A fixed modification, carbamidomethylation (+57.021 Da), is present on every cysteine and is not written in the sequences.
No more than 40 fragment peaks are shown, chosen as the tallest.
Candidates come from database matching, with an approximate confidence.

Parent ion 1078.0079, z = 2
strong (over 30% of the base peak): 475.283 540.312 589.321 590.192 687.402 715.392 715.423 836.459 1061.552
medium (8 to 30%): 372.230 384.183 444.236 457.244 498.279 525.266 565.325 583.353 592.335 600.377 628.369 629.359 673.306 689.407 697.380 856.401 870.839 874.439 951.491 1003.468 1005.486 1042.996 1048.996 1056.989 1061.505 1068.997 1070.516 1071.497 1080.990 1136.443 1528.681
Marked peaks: 475.283 y4; 589.321 y5 +N; 856.401 y15 2+; 444.236 b5; 628.369 b7 +LA; 715.392 b8 +S; 1003.468 b10 +CQ; 697.380 b8-H2O; 687.402 a8; 1068.997 parent-H2O 2+
Peptide call: ALGTTLASCQDSDFVNSQIK (90%)
PTMs: only the fixed ones | Elemental formula: C90H147N25O34S | Precursor error: -11.6 ppm | Explained intensity: 32% | Bonds covered: 6 of 19 | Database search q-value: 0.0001 | Precursor neutral mass: 2154.001 Da | Stretches of unproven order: A1-T5, L6-A7, C9-Q10, D11-V15, S17-K20

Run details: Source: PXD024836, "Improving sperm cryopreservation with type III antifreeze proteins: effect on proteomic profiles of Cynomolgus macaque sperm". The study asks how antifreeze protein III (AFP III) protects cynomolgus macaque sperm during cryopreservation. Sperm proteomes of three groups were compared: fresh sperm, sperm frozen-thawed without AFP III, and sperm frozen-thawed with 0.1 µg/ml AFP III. The protease here was trypsin. The instrument in this experiment was timsTOF Pro.